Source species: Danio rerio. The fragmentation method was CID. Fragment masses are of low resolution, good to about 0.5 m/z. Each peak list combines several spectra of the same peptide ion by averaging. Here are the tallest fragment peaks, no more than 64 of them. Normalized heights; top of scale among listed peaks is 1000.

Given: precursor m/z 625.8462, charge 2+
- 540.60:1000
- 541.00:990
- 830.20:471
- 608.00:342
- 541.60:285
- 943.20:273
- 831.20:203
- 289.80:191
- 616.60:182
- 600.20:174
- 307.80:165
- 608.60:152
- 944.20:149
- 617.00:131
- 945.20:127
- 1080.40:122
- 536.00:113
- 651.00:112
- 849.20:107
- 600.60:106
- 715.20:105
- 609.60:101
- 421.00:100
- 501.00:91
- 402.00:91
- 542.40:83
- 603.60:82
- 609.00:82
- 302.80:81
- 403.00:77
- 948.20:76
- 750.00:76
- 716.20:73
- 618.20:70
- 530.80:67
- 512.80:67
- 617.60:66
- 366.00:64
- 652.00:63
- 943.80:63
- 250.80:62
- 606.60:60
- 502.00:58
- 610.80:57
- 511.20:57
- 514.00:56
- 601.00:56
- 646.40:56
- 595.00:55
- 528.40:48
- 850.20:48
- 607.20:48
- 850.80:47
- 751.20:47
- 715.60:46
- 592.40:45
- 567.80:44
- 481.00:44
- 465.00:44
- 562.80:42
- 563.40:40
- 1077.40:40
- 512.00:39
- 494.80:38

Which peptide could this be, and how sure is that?
AVHLDDVVVQR
Confidence in the match: secure

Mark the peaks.
289.80 [b3-H2O] | 302.80 [y2] | 307.80 [b3] | 402.00 [y3] | 421.00 [b4] | 501.00 [y4] | 536.00 [b5] | 540.60 [y9++] | 600.20 [y5] | 616.60 [precursor-H2O++] | 651.00 [b6] | 652.00 [b6 iso1] | 715.20 [y6] | 750.00 [b7] | 830.20 [y7] | 849.20 [b8] | 850.20 [b8 iso1] | 943.20 [y8] | 948.20 [b9] | 1080.40 [y9]

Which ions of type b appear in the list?
b3, b4, b5, b6, b7, b8 and b9.

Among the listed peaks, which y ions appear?
y2, y3, y4, y5, y6, y7, y8 and y9.

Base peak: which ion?
Identity of m/z 540.60: y9++ - the last 9 residues (HLDDVVVQR), charge 2+.

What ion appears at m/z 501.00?
The ion at m/z 501.00 is y4, corresponding to the last 4 residues (VVQR), charge 1+.